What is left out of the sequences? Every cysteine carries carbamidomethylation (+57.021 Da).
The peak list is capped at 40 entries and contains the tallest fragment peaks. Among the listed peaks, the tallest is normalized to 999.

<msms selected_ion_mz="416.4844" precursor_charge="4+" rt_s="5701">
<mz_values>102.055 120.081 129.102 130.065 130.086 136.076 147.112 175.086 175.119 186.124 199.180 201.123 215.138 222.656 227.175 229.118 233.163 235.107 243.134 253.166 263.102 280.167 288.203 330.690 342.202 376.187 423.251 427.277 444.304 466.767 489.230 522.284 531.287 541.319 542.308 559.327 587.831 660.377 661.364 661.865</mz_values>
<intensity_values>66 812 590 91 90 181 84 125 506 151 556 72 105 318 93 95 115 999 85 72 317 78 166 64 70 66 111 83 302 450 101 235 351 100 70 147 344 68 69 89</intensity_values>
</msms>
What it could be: {"LIDFLESGKTN(deam)LRR": "99%"}
Modifications: deamidation on N11
Formula: C73H123N21O23
Mass error: -0.9 ppm
Intensity explained: 81%
Bonds covered: 10 of 13
Protein match: Probable ATP-dependent RNA helicase DDX17 (DDX17, Q92841)
Protein's organism: Homo sapiens
Neutral mass: 1661.908 Da
Stretches of unproven order: G8-K9, L12-R13
Fragment assignments:
imm(E): 102.055
imm(F): 120.081
y1: 175.119
int GK: 186.124
a2: 199.180
int ID-CO: 201.123
int LE-CO: 215.138
y3²⁺: 222.656
b2: 227.175
int ID: 229.118
int DF-CO: 235.107
int LE: 243.134
int DF: 263.102
y4²⁺: 280.167
y5²⁺: 330.690
b3: 342.202
int IDF: 376.187
y7²⁺: 423.251
y3-NH3: 427.277
y3: 444.304
y8²⁺: 466.767
y9-H2O²⁺: 522.284
y9²⁺: 531.287
y4-H2O: 541.319
y4-NH3: 542.308
y4: 559.327
y10²⁺: 587.831
y5: 660.377
y11²⁺: 661.364
y11²⁺+i: 661.865

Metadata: This one is from Homo sapiens. Conditions of this sample: material: primary fibroblasts; treatment: untreated control; extract: nuclear protein fraction; method: LC-MS/MS Q Exactive, data-dependent, label-free. enzyme=trypsin. Frag. method: HCD.